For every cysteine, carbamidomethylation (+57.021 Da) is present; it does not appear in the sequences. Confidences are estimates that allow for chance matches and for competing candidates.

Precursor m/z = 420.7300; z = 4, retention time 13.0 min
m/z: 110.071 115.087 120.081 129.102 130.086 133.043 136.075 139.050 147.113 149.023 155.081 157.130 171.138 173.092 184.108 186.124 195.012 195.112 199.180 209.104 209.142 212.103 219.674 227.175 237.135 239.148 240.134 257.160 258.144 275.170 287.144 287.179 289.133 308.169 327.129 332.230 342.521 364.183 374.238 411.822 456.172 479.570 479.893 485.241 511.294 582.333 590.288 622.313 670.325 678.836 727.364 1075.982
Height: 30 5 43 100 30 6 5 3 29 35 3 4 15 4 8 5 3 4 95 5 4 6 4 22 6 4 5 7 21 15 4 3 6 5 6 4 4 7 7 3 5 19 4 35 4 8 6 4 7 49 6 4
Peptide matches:
  ILPNDECKKAHVQK, probability 99%
Mods: only the fixed ones; Elemental formula: C72H122N22O22S; Calculated monoisotopic mass: 1678.8825 Da; Precursor error: +5.0 ppm; Intensity explained: 72%; Backbone bonds with an ion: 7 of 13; Protein: Kallikrein-1 (KLK1, P06870); Neutral mass: 1678.891 Da
Fragment assignments:
mz,ion
129.102,y1-H2O
199.180,a2
678.836,y11^2+
485.241,y12^3+
110.071,imm H
130.086,y1-NH3
147.113,y1
227.175,b2
258.144,y2-NH3
275.170,y2
582.333,y5
184.108,internal PN-CO
257.160,y2-H2O
670.325,y11-NH3^2+
364.183,y12^4+
374.238,y3
327.129,internal PND
727.364,y12^2+
212.103,internal PN
133.043,imm C(cam)
289.133,internal CK
237.135,internal HV
308.169,internal AHV
456.172,internal PNDE
209.104,internal AH
511.294,y4

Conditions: Origin (species): Homo sapiens. Sample conditions: material: urine; clinical group: healthy; extract: protein fraction (ultrafiltration retentate, digested); fraction: fraction 7-9; method: LC-MS/MS, Q Exactive. The experiment used HCD for fragmentation.